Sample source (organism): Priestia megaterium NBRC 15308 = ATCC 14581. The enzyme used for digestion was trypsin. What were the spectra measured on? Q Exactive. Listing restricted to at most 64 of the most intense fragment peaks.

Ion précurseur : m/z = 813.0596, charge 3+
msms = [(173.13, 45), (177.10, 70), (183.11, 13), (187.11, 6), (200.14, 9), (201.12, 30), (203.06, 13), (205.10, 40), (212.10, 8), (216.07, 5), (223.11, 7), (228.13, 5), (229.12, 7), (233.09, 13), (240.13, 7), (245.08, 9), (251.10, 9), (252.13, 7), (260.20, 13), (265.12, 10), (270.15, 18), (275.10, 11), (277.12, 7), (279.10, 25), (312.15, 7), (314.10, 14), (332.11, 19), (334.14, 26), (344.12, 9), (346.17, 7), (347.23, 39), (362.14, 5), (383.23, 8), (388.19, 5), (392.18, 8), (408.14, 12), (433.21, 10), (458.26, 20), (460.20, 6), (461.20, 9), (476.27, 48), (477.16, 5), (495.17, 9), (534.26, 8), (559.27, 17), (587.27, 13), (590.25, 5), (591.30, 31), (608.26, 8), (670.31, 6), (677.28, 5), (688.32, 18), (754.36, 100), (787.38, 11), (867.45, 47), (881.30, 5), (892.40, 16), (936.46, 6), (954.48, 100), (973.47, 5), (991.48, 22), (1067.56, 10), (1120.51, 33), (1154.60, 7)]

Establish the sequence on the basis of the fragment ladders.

Converting the precursor at m/z 813.0596 (3+) to neutral mass gives 2436.157 Da.

y series, C-terminal residue first, counted from water plus a proton (19.018):
y2 260.20: +241.18 = a gap that may be K + L/I (this step gives no order)
y3 347.23: +87.03 = S
y4 476.27: +129.04 = E
y5 591.30: +115.03 = D
y6 754.36: +163.06 = Y
y7 867.45: +113.09 = L/I
y8 954.48: +87.03 = S
y9 1067.56: +113.08 = L/I
y10 1154.60: +87.04 = S
Mass difference, last y ion to MH+: 1282.56 = an open gap

Reading from the N-terminal end, the b series starts at a proton (1.007):
b2 205.10: +204.09 = a gap that may be F + G (this step gives no order)
b3 334.14: +129.04 = E
b4 433.21: +99.07 = V
b5 534.26: +101.05 = T
b? 892.40: +358.14 = an open gap
b? 991.48: +99.08 = V
b? 1120.51: +129.03 = E

b 1120.51 plus y 1154.60 differs from the neutral mass plus two protons by 163.06 = Y

Sequence with mass gaps: [204.09 Da]EVT[358.14 Da]VEYSLSLYDES[241.18 Da]. L stands for leucine or isoleucine, which have the same mass.

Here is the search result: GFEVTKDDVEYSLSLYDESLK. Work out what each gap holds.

204.09: GF, 204.090 by calculation
358.14: KDD, 358.149 by calculation
241.18: LK, 241.179 by calculation
Peptide mass: 2436.158 Da (calculated).

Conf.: firm, 99%
Matched peaks: 754.36 = y6 | 954.48 = y8 | 177.10 = a2 | 476.27 = y4 | 867.45 = y7 | 173.13 = internal VT-CO | 205.10 = b2 | 347.23 = y3 | 1120.51 = b10 | 591.30 = y5 | 201.12 = internal VT | 334.14 = b3 | 279.10 = internal YD | 991.48 = b9 | 458.26 = y4-H2O | 332.11 = internal DES | 892.40 = b8 | 314.10 = internal DES-H2O | 183.11 = internal VT-H2O | 233.09 = internal YS-H2O | 260.20 = y2 | 408.14 = internal YDE | 1067.56 = y9 | 433.21 = b4 | 251.10 = internal YS | 495.17 = internal YDES | 245.08 = internal DE | 534.26 = b5 | 392.18 = internal VEY | 277.12 = internal FE | 223.11 = internal YS-CO | 229.12 = internal EV | 1154.60 = y10 | 936.46 = y8-H2O | 460.20 = internal TKDD | 973.47 = b9-H2O